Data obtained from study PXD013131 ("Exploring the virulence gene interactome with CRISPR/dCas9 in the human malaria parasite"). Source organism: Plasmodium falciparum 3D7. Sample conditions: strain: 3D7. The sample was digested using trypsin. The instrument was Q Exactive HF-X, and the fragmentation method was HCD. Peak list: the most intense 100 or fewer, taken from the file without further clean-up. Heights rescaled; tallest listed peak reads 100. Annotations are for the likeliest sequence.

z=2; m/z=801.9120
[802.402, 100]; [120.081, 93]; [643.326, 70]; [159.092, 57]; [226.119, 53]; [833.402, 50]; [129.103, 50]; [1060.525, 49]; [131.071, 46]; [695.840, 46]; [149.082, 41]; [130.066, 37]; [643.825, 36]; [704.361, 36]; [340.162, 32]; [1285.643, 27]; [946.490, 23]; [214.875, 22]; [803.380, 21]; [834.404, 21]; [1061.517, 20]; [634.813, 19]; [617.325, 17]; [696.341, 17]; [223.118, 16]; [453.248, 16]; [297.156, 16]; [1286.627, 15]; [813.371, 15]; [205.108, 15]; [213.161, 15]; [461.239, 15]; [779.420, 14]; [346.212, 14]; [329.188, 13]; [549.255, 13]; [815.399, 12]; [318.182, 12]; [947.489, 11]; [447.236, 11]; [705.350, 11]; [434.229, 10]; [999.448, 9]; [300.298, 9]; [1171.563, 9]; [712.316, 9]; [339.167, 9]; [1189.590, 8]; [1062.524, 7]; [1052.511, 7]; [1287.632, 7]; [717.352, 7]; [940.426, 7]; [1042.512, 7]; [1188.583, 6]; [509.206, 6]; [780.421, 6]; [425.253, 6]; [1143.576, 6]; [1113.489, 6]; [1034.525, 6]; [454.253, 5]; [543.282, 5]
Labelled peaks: y3 +QAK at 346.21, y4 +D at 461.24, y6 +GV at 617.33, y7 +S at 704.36, y8 +E at 833.40, y9 +I at 946.49, y10 +N at 1060.53, y11 +Q at 1188.58, y12 +P at 1285.64, y12(2+) at 643.33, b3 +LGF at 318.18, b5 +PQ at 543.28, y1-H2O at 129.10, y3-NH3 at 329.19, y8-H2O at 815.40, y10-H2O at 1042.51, y11-NH3 at 1171.56, y12-NH3(2+) at 634.81, internal PQ at 226.12, internal PQN at 340.16, internal PQNI at 453.25, imm F at 120.08, internal PQNI M+1 at 454.25, y12(2+) M+1 at 643.83, y8 M+1 at 834.40, y9 M+1 at 947.49, y11 M+1 at 1189.59
Suggested sequence: LGFPQNIESGVDQAK
How sure: 0.99
Modified residues: none
Calculated mass: 1601.8049 Da
Precursor error: +2.8 ppm
Explained intensity: 52%
Backbone bonds with an ion: 9 of 14
Source protein: CUGBP Elav-like family member 1 (PF3D7_1359400, Q8IDB7)
Organism: Plasmodium falciparum
Neutral mass: 1601.809 Da